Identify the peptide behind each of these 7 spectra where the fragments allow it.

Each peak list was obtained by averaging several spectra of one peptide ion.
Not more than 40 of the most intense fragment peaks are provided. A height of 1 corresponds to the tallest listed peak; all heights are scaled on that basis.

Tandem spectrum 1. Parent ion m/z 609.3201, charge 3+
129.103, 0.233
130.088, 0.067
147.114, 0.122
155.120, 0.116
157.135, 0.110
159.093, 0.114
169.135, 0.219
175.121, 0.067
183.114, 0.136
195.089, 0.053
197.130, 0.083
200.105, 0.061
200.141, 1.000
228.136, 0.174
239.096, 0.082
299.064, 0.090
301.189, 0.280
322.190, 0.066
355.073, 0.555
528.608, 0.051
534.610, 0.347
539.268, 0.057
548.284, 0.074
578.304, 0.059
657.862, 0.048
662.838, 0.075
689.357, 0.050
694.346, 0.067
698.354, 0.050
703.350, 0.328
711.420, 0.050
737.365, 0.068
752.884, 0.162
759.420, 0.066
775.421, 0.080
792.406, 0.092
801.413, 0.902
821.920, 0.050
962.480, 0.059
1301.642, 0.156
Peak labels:
147.114 y1
689.357 y6
703.350 y13^2+
752.884 y14^2+
322.190 b3
129.103 y1-18
130.088 y1-17
694.346 y13-18^2+
157.135 a2
159.093 W immonium
Possible sequences:
1. AIHVHHGLSANADAWVK 90%
Molecular formula: C82H124N26O22

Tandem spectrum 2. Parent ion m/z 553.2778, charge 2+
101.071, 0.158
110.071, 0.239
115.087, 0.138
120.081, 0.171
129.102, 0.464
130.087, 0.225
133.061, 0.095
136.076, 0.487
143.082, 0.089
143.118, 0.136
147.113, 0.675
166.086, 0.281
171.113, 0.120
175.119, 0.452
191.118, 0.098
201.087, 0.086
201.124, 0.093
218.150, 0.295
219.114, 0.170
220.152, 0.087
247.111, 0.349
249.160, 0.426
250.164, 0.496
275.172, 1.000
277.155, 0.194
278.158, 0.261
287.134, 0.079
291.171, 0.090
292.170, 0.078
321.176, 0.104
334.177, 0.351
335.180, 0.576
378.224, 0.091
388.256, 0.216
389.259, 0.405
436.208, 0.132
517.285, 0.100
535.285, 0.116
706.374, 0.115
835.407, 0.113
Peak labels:
147.113 y1
321.176 y3
706.374 y7
143.082 b2
129.102 y1-18
130.087 y1-17
115.087 a2
101.071 Q immonium
Possible sequences:
1. AAQESANLSSK 90%
Molecular formula: C44H76N14O19

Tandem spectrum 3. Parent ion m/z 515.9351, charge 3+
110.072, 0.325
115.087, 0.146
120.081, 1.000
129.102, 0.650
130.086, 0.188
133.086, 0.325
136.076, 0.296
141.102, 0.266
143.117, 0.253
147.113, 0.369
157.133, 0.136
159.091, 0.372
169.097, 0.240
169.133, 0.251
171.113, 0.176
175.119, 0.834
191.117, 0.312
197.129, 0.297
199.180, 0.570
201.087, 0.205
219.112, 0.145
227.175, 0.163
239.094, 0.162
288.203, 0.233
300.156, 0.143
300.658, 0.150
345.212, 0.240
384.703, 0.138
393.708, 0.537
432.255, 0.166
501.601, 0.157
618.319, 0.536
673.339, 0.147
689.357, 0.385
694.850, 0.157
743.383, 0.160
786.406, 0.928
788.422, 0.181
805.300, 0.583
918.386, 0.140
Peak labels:
175.119 y1
618.319 y5
689.357 y6
786.406 y7
393.708 y7^2+
219.112 b2
300.658 y5-18^2+
384.703 y7-18^2+
191.117 a2
300.156 internal-GEL
120.081 F immonium
Possible sequences:
1. AFEGELIPASQIDR 90%
Molecular formula: C68H108N18O23

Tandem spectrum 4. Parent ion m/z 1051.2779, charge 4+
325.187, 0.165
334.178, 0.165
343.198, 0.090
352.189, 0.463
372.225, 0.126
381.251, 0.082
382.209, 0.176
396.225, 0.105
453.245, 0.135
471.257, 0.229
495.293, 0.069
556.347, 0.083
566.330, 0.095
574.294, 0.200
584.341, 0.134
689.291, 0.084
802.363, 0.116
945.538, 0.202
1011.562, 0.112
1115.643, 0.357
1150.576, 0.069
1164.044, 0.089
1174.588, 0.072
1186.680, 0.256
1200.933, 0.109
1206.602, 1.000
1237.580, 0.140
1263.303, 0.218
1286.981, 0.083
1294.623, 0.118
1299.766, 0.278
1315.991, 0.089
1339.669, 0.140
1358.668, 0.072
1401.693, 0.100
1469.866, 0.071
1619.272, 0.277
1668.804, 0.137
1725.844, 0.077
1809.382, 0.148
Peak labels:
574.294 y6
1164.044 y22^2+
1237.580 y23^2+
1401.693 y26^2+
1725.844 y32^2+
343.198 b4
471.257 b6
584.341 b7
802.363 y16-18^2+
325.187 b4-18
396.225 b5-18
453.245 b6-18
566.330 b7-18
556.347 a7
334.178 internal-LYG
381.251 internal-PALV
Possible sequences:
1. AIASAGLPALVSN[Deamidated]SFSKIFSLYGERVGGLSVMC[Carbamidomethyl]EDAEAAGR 60%
2. something unlisted 40%

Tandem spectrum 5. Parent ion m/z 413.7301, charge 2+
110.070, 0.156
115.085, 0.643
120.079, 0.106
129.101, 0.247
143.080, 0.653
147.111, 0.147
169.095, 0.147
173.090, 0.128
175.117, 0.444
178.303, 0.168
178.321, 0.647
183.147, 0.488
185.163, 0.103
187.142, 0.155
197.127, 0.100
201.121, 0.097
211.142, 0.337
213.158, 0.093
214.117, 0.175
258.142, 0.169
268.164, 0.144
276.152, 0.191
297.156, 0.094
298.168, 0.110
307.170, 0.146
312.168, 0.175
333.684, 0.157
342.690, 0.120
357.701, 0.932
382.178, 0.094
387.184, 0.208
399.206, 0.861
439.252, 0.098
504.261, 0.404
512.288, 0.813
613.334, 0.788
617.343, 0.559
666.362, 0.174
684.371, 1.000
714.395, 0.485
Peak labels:
175.117 y1
399.206 y3
512.288 y4
613.334 y5
307.170 y5^2+
684.371 y6
342.690 y6^2+
143.080 b2
214.117 b3
382.178 y3-17
298.168 y5-18^2+
666.362 y6-18
333.684 y6-18^2+
297.156 b4-18
115.085 a2
173.090 internal-AT
201.121 internal-LS
110.070 H immonium
Possible sequences:
1. AAATLSHR 99%
Molecular formula: C34H59N13O11

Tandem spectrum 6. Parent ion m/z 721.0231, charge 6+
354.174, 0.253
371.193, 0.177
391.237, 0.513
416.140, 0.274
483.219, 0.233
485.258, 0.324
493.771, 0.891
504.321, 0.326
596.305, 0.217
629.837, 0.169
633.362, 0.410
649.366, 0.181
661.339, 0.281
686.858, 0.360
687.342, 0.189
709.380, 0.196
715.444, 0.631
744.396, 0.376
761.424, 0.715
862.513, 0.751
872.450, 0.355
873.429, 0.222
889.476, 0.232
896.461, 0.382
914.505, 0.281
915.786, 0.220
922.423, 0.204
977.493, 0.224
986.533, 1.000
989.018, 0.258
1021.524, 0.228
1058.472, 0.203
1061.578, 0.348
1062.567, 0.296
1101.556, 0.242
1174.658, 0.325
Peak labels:
391.237 y3
504.321 y4
633.362 y5
761.424 y6
889.476 y7
986.533 y8
493.771 y8^2+
1101.556 y9
744.396 y6-17
872.450 y7-17
485.258 y8-17^2+
354.174 internal-PQQ
371.193 internal-QEI
483.219 internal-PQQE
596.305 internal-PQQEI
709.380 internal-PQQEIL
Possible sequences:
1. ALLDSHGLSYGMFGHVDAGVLHVRPALDMC[Carbamidomethyl]DPQQEILMK 60%
2. something unlisted 40%

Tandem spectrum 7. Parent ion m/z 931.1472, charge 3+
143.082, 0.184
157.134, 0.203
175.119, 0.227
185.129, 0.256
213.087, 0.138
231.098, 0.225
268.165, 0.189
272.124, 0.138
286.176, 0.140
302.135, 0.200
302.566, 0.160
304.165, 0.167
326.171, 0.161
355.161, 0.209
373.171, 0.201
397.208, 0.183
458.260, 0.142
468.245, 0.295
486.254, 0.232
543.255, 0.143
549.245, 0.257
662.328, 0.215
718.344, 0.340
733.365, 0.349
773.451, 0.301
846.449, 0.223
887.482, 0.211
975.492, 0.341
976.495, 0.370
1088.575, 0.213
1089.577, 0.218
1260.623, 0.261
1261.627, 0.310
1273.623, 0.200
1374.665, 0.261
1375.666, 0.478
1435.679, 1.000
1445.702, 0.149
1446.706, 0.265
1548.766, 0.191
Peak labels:
175.119 y1
887.482 y7
1435.679 y12
718.344 y12^2+
1548.766 y13
143.082 b2
272.124 b3
373.171 b4
486.254 b5
355.161 b4-18
468.245 b5-18
458.260 a5
302.135 internal-AET
304.165 internal-GFV
Possible sequences:
1. AAETLVQQGFVVLPYC[Carbamidomethyl]GADPVLC[Carbamidomethyl]KR 90%
Molecular formula: C124H199N33O36S2

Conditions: Sampled organism(s): Escherichia coli. The fragmentation method was HCD.